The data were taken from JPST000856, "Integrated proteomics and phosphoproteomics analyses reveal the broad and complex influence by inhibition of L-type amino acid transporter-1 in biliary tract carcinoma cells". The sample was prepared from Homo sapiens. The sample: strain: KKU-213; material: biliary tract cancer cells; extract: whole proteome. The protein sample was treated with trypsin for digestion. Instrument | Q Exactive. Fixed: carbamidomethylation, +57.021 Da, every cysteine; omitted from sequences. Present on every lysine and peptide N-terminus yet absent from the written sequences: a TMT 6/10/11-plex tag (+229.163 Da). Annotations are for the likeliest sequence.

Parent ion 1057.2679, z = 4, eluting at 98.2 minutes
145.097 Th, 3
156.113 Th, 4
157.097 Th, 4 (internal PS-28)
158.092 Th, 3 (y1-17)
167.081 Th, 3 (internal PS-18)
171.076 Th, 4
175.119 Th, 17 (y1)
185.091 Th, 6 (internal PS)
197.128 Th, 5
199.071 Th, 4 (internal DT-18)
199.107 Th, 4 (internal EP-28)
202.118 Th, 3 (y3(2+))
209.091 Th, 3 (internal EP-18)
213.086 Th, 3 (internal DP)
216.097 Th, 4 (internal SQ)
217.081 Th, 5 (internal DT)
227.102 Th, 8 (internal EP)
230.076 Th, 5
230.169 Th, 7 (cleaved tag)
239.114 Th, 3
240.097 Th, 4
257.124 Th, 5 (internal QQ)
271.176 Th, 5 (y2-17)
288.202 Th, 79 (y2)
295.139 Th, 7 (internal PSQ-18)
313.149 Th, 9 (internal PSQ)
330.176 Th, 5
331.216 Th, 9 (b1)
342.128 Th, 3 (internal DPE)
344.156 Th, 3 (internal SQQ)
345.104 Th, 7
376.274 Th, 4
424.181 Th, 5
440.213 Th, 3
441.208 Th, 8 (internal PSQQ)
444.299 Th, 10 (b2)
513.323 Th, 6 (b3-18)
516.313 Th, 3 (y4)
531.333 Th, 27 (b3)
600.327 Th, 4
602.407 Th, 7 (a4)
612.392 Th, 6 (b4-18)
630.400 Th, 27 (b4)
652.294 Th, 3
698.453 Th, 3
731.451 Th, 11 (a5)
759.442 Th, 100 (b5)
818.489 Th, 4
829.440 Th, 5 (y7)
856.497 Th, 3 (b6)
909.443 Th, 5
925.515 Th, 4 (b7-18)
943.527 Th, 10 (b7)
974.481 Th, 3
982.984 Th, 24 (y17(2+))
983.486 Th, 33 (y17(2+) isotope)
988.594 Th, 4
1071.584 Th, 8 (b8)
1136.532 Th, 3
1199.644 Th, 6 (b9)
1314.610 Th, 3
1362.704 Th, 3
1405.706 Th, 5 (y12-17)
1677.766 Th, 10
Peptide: TLSVEPSQQLDTASTEETDPETSQPEPNRPSELDLR - 90%
Modifications: only the fixed ones; Molecular formula: C173[13C]4H286N47[15N]O71; Intensity explained: 84%; Bonds covered: 15 of 35; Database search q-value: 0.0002; Protein: Gem-associated protein 5 (GEMIN5, Q8TEQ6); Neutral mass: 4225.042 Da; Order not shown by the fragments: L10-D19, P20-R29, P30-E32